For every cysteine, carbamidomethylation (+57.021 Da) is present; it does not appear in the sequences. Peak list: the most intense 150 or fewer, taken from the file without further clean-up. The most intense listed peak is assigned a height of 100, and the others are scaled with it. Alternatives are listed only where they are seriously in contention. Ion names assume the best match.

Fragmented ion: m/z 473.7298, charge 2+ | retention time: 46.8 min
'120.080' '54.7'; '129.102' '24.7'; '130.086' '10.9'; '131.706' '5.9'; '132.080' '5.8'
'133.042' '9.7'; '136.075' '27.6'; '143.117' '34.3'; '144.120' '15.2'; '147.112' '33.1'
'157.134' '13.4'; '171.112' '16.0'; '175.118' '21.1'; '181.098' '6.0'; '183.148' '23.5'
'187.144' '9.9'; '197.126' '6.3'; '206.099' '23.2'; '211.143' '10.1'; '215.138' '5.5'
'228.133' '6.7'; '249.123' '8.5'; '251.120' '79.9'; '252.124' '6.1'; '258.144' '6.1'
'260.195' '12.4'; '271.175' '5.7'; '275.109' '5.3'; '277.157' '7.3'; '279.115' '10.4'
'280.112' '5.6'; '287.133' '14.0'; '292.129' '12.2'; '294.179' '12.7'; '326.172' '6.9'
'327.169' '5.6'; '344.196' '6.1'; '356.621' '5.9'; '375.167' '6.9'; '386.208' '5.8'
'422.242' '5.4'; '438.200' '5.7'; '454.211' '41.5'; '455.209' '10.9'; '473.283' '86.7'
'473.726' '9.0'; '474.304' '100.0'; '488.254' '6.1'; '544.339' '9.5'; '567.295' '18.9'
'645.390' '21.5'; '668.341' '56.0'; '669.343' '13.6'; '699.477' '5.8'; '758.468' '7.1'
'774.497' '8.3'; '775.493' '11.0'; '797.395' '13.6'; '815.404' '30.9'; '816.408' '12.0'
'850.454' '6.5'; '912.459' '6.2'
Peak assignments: 147.11 (y1) | 294.18 (y2) | 454.21 (y3) | 567.30 (y4) | 668.34 (y5) | 815.40 (y6) | 279.12 (b2) | 129.10 (y1-H2O) | 130.09 (y1-NH3) | 277.16 (y2-NH3) | 797.40 (y6-H2O) | 251.12 (a2) | 473.73 (prec²⁺) | 187.14 (int(TI-CO)) | 197.13 (int(TI-H2O)) | 215.14 (int(TI)) | 249.12 (int(FT)) | 375.17 (int(TIC)) | 120.08 (F immonium) | 133.04 (C(cam) immonium) | 252.12 (a2 isotope) | 669.34 (y5 isotope) | 816.41 (y6 isotope)
Rank 1: MFTICFK
Confidence in the match: very strong, 99%
Mods: only the fixed ones | Calculated mass: 945.4452 Da | Mass error: -0.2 ppm | Intensity explained: 45% | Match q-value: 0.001

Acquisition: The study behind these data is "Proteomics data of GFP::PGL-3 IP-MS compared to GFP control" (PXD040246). Sample: Caenorhabditis elegans. Recorded for this sample: material: embryos; treatment: heat stress (26 °C); extract: GFP-Trap immunoprecipitation. The enzyme used for digestion was trypsin. How were the spectra acquired? On Orbitrap Exploris 480, using HCD.